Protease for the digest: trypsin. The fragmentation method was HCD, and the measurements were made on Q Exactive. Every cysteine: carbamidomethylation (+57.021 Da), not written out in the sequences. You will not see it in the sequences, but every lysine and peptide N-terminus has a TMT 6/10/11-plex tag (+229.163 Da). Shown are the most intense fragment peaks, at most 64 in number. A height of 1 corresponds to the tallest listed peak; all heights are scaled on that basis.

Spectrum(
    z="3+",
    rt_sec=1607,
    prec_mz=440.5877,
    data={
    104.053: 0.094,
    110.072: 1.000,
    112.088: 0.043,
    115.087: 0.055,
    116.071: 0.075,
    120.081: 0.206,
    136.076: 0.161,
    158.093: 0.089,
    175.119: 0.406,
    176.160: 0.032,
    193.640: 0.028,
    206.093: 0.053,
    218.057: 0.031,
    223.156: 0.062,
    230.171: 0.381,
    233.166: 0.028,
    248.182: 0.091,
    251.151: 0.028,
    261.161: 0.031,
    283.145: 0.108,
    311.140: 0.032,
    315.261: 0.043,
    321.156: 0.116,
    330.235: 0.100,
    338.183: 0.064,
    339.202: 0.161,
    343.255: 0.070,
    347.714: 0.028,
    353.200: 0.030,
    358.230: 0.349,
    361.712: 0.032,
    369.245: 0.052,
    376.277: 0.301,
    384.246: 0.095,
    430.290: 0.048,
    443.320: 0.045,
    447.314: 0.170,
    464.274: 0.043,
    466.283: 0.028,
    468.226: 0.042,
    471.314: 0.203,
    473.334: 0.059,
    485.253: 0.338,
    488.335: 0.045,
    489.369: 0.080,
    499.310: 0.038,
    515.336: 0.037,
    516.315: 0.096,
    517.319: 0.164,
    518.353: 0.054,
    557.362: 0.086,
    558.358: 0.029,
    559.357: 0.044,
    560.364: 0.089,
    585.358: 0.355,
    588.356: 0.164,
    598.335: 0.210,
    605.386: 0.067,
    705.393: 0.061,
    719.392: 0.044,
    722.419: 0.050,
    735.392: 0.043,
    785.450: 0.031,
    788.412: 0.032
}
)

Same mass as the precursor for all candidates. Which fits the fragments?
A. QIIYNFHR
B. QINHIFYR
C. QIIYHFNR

B; QINHIFYR. Matching b and y ions: 3 for A, 10 for B and 3 for C.

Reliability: 0.99
Fragment ions: imm(H) 110.072, imm(R-NH3) 112.088, imm(F) 120.081, imm(Y) 136.076, y1-NH3 158.093, y1 175.119, internal-HI-CO 223.156, whole tag 230.171, internal-IF-CO 233.166, internal-HI 251.151, internal-IF 261.161, internal-FY-CO 283.145, internal-FY 311.140, y2-NH3 321.156, a1 330.235, y2 338.183, b4-NH3^2 353.200, b1 358.230, b4^2 361.712, a2 443.320, y3-NH3 468.226, b2 471.314, y3 485.253, a3 557.362, b3 585.358, y4 598.335, b4-NH3 705.393, b4 722.419, y5 735.392